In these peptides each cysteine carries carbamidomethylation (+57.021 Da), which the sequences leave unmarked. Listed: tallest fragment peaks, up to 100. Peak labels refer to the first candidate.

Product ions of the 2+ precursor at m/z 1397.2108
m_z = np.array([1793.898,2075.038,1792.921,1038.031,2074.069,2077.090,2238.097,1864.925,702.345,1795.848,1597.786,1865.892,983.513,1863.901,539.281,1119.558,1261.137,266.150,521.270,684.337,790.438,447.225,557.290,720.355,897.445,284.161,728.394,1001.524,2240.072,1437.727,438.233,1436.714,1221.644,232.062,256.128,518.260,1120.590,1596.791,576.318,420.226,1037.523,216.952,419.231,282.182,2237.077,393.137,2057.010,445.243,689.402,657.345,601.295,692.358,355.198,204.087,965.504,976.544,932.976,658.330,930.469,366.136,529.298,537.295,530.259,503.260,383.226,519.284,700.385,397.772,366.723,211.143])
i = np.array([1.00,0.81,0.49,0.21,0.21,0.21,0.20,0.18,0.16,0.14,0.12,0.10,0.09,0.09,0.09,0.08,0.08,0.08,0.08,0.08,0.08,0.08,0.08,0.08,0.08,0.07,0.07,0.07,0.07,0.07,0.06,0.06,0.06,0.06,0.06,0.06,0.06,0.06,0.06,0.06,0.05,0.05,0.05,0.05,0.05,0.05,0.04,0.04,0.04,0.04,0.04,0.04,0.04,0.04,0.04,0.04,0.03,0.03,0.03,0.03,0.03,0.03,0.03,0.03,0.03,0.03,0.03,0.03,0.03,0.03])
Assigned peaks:
  519.28 y4
  576.32 y5
  689.40 y6
  790.44 y7
  976.54 y9
  1120.59 y11
  1221.64 y12
  1436.71 y15
  1596.79 y16
  1792.92 y18
  1863.90 y19
  2074.07 y21
  1037.52 y21^2
  2237.08 y22
  557.29 b6
  720.36 b7
  930.47 b9
  1001.52 b10
  2057.01 y21-17
  256.13 b3-18
  539.28 b6-18
  702.35 b7-18
  983.51 b10-18
  529.30 a6
  692.36 a7
  266.15 int PSV-18
  284.16 int PSV
  355.20 int APSV
  445.24 int YPLA
  1437.73 y15 M+1
Candidates:
- TTAPSVYPLAPVCGGTTGSSVTLGCLVK (prob. 90%)
Modifications: only the fixed ones; Molecular formula: C121H201N31O40S2; Precursor error: -0.6 ppm; Bonds covered: 13 of 27; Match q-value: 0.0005; Residues the ladder does not order: T1-V6, P8-L9, P11-V12, G14-T16, G18-S19, S20-V21, C25-K28

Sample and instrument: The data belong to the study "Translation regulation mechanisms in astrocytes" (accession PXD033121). Organism(s): Mus musculus. The enzyme used for digestion was trypsin. Data were collected with HCD fragmentation on Q Exactive HF.